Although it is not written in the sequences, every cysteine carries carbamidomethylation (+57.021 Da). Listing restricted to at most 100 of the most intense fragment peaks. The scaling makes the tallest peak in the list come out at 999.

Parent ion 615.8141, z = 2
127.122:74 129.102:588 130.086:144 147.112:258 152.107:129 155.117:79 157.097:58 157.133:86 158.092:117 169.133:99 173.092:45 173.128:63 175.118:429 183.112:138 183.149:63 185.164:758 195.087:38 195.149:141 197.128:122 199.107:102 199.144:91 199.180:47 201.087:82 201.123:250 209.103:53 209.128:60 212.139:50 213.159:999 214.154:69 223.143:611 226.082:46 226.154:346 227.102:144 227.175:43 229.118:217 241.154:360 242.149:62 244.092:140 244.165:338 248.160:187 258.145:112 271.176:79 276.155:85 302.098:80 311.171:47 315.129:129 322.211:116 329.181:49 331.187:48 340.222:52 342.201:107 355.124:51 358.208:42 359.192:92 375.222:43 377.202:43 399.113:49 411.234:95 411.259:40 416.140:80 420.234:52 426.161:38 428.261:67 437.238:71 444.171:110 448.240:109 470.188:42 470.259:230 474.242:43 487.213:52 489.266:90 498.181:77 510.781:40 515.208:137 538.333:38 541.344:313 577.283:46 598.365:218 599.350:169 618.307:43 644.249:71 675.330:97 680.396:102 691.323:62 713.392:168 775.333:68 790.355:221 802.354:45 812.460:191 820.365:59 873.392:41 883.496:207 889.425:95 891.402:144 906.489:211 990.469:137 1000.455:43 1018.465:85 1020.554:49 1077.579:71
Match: [Delta:H(2)C(2)]-LTVAENEAETK
Reliability: very likely, 85%
Modified residues: an acetaldehyde adduct on the N-terminus
Precursor mass error: -0.2 ppm
Bond coverage: 9 of 10
Protein's organism: Homo sapiens
Neutral mass: 1229.614 Da
Labelled peaks: y1-H2O (129.102), y1-NH3 (130.086), y1 (147.112), a2 (213.159), b2-H2O (223.143), b2 (241.154), y2 (248.160), internal-AEN (315.129), b3-H2O (322.211), b3 (340.222), y3-H2O (359.192), y3 (377.202), b4 (411.259), internal-AENE (444.171), y4 (448.240), y5 (577.283), y6 (691.323), y7-H2O (802.354), y7 (820.365), y8-H2O (873.392), y8 (891.402), y9 (990.469)

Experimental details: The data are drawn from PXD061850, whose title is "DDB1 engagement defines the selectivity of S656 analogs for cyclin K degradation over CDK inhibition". Source organism: Homo sapiens. Sample conditions: strain: OCI-AML5; material: cells. Digested with trypsin. Fragmentation was carried out by HCD, with Q Exactive HF as the instrument.